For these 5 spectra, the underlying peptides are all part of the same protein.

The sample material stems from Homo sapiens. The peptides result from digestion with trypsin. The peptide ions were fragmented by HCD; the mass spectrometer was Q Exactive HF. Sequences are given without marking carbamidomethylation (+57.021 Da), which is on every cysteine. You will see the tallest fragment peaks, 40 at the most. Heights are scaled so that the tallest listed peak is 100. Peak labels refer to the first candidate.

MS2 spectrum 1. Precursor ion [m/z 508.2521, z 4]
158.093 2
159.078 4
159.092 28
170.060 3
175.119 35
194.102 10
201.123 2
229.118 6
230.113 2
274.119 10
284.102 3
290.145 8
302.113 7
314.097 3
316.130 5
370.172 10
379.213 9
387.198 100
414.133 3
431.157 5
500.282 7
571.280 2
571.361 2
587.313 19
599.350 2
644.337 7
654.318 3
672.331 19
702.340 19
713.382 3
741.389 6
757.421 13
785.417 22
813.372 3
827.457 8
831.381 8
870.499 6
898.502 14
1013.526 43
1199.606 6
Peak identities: 158.093 = y1-17, 159.078 = a2, 159.092 = immonium W, 175.119 = y1, 194.102 = y3^2+, 201.123 = internal SL, 229.118 = internal LD, 274.119 = internal DW-28, 290.145 = y2, 302.113 = internal DW, 316.130 = internal WE, 370.172 = y3-17, 387.198 = y3, 431.157 = internal DWE, 500.282 = y4, 571.280 = b5, 587.313 = y5, 644.337 = a6, 654.318 = b6-18, 672.331 = b6, 702.340 = y6, 757.421 = a7, 785.417 = b7, 813.372 = y7-18, 831.381 = y7, 870.499 = a8, 898.502 = b8, 1013.526 = b9, 1199.606 = b10
Best hit: GELRDTILDWEDSLPDR, 0.99

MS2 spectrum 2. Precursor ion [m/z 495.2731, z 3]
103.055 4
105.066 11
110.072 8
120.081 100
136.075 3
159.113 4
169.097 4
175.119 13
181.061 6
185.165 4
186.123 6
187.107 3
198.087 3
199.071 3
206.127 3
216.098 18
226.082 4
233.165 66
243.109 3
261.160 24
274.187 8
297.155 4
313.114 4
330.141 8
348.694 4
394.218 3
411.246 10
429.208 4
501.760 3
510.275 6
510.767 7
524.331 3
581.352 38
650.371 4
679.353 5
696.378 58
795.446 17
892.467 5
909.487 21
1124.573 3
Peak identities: 110.072 = immonium H, 120.081 = immonium F, 159.113 = internal VS-28, 169.097 = internal VS-18, 175.119 = y1, 187.107 = internal VS, 198.087 = internal SQ-18, 206.127 = y3^2+, 216.098 = internal SQ, 233.165 = a2, 243.109 = internal QN, 261.160 = b2, 274.187 = y2, 330.141 = internal SQN, 348.694 = y6^2+, 394.218 = y3-17, 411.246 = y3, 429.208 = internal VSQN, 510.275 = y9-18^2+, 510.767 = y9-17^2+, 524.331 = y4, 581.352 = y5, 679.353 = y6-17, 696.378 = y6, 795.446 = y7, 892.467 = y8-17, 909.487 = y8, 1124.573 = y10
Best hit: FLVSQNVDGLHVR, 0.99

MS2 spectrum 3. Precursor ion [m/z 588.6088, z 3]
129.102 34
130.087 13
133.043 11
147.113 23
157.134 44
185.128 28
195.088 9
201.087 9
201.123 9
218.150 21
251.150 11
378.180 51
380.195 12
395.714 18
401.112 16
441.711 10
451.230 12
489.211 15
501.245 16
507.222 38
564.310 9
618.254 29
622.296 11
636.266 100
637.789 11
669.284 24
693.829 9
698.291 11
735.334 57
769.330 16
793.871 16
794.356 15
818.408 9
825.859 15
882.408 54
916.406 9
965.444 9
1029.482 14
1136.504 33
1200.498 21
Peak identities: 129.102 = y1-18, 130.087 = y1-17, 133.043 = immonium C(cam), 147.113 = y1, 157.134 = a2, 185.128 = b2, 195.088 = internal HG, 201.087 = internal AE, 201.123 = y2-17, 218.150 = y2, 251.150 = internal LH, 378.180 = y3, 380.195 = internal ELH, 441.711 = b8^2+, 451.230 = internal AELH, 489.211 = y4-18, 507.222 = y4, 564.310 = b5, 618.254 = y5-18, 636.266 = y5, 669.284 = y11^2+, 735.334 = y6, 793.871 = y14-64^2+, 825.859 = y14^2+, 882.408 = b8, 965.444 = y8-64, 1029.482 = b9, 1136.504 = y10-64, 1200.498 = y10
Best hit: LAELHGNM(+15.99)FVEECAK, 0.99

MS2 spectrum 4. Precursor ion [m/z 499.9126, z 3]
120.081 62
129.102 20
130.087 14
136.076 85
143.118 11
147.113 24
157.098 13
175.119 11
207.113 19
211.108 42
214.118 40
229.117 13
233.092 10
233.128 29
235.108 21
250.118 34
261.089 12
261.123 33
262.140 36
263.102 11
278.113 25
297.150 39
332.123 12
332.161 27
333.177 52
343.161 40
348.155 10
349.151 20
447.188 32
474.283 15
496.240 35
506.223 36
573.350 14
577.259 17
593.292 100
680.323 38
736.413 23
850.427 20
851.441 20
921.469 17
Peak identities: 129.102 = y1-18, 130.087 = y1-17, 136.076 = immonium Y, 147.113 = y1, 207.113 = internal YA-28, 211.108 = b2-18, 214.118 = internal VN, 229.117 = b2, 233.128 = internal PY-28, 235.108 = internal YA, 250.118 = internal NY-28, 261.123 = internal PY, 262.140 = y2, 278.113 = internal NY, 297.150 = y5^2+, 332.161 = internal PYA, 333.177 = y3, 343.161 = b3, 348.155 = internal SPY, 349.151 = internal NYA, 447.188 = internal PYAD, 496.240 = y4, 506.223 = b4, 577.259 = b5, 593.292 = y5, 680.323 = y6, 850.427 = y8, 921.469 = y9
Best hit: (+42.01)-SVNYAAGLSPYADK, 0.99

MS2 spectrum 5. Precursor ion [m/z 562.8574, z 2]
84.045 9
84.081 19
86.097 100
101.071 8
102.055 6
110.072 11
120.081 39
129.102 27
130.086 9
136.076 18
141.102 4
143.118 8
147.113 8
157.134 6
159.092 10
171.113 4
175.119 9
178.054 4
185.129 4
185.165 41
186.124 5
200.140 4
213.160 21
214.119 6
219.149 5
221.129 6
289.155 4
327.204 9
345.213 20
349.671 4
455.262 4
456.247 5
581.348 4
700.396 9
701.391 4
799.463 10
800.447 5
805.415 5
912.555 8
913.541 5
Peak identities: 84.045 = immonium Q-17, 84.081 = immonium K-17, 86.097 = immonium L/I, 101.071 = immonium Q, 129.102 = y1-18, 130.086 = y1-17, 147.113 = y1, 185.165 = a2, 186.124 = internal VN-28, 213.160 = b2, 214.119 = internal VN, 327.204 = y3-18, 345.213 = y3, 455.262 = y4-18, 456.247 = y4-17, 700.396 = y6, 799.463 = y7, 912.555 = y8
Best hit: LVIVNLQPTK, 0.99

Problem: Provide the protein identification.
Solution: NAD-dependent protein deacylase sirtuin-6 (SIRT6, Q8N6T7).

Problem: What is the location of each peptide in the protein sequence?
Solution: SVNYAAGLSPYADK (2-15), FLVSQNVDGLHVR (109-121), LAELHGNMFVEECAK (129-143), GELRDTILDWEDSLPDR (179-195), LVIVNLQPTK (236-245).

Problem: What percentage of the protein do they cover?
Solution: The coverage comes to 69 of 355 residues, or 19%.